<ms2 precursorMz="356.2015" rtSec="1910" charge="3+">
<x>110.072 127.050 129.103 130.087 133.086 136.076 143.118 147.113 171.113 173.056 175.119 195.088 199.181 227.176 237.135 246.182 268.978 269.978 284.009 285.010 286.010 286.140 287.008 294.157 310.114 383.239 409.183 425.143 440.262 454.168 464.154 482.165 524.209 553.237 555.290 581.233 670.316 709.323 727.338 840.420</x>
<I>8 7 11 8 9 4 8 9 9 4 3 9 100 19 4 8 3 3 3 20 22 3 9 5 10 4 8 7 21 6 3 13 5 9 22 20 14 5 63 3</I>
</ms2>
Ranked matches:
  LLLGDDGHVK - 99%
Modifications: none | Theoretical neutral mass: 1065.5819 Da | Error: +0.8 ppm | From protein: Calcium/calmodulin-dependent protein kinase kinase 1 (CAMKK1, Q8N5S9) | Organism: Homo sapiens | Order not fixed by the main ion series: none
Peak assignments: y1 (147.113); y2 (246.182); y3 (383.239); y4 (440.262); y5 (555.290); y6 (670.316); y7 (727.338); y8 (840.420); b2 (227.176); y1-H2O (129.103); y1-NH3 (130.087); y7-H2O (709.323); a2 (199.181); int LG-CO (143.118); int LG (171.113); int GD (173.056); int GH (195.088); int HV (237.135); int LGD (286.140); int GHV (294.157); int DGH (310.114); int DGHV (409.183); int DDGH (425.143); immonium H (110.072)

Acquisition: Taxonomy: Homo sapiens. Precursors were fragmented using HCD.